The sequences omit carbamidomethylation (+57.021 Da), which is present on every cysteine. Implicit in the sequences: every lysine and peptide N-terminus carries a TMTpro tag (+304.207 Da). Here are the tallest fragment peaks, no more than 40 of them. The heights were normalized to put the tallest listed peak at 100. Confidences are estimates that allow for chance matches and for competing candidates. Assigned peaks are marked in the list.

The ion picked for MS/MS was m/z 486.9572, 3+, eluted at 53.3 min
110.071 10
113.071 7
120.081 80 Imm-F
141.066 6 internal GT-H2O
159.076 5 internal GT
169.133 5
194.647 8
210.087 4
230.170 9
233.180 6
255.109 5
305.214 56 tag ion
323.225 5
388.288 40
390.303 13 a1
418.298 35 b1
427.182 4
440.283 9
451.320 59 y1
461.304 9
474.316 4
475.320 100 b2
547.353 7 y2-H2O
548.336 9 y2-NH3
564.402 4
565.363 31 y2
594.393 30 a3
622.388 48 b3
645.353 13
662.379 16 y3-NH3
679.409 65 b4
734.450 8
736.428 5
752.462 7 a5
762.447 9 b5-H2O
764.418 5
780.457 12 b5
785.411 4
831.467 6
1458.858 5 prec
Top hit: LGFGTNNK - secure
Mods: only the fixed ones | Molecular formula: C53[13C]14H109N13[15N]4O18 | Calculated mass: 1457.8488 Da | Precursor mass error: +0.7 ppm | Intensity explained: 78% | Bond coverage: 7 of 7 | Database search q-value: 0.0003

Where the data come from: The analysed material came from Rattus norvegicus. Conditions of this sample: material: hippocampus; time: aged (70 weeks old at start); tmt mix: ethanol gavage and water gavage rats; fraction: 18. Protease used: trypsin. The spectra were recorded on Q Exactive HF.